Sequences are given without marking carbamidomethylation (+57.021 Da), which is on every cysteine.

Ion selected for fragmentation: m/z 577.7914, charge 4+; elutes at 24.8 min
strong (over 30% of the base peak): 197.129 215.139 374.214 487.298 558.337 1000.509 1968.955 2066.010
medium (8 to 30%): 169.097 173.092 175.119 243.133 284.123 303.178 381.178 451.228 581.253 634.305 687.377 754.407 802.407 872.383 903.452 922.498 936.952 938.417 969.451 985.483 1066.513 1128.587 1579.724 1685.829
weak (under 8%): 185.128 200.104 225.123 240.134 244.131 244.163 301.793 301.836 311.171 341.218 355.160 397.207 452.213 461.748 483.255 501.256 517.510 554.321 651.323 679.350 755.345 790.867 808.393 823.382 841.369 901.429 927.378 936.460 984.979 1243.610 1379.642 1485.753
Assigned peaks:
175.119,y(1)
303.178,y(2)
374.214,y(3)
487.298,y(4)
558.337,y(5)
687.377,y(6)
802.407,y(7)
903.452,y(8)
1000.509,y(9)
1128.587,y(10)
1243.610,y(11)
1485.753,y(13)
1685.829,y(15)
936.460,y(17)++
1968.955,y(18)
984.979,y(18)++
2066.010,y(19)
243.133,b(2)
823.382,b(8)
225.123,b(2)-H2O
215.139,a(2)
169.097,internal PA
185.128,internal AL
200.104,internal AQ
284.123,internal PAD
355.160,internal PADA
381.178,internal PPAD
452.213,internal PPADA
581.253,internal PPADAE
Possible sequences: {"ELPPADAENKDKPTDEALAQR": 0.99}
Mods: none
Molecular formula: C97H158N28O37
Theoretical neutral mass: 2307.1343 Da
Backbone bonds with an ion: 16 of 20
Protein match: SPX domain-containing protein (SMACR_02432, A0A8S8ZTL0)
Protein positions: 85-105
Precursor neutral mass: 2307.136 Da
Apparently also in the isolation window: TAAPAAAQQPAAEPAAAPK (3+, m/z 577.97): b(2) 173.092, b(3) 244.131, y(2) 244.163, b(6) 483.255, y(8) 754.407, y(10) 922.498

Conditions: Species: Sordaria macrospora. Digest: trypsin.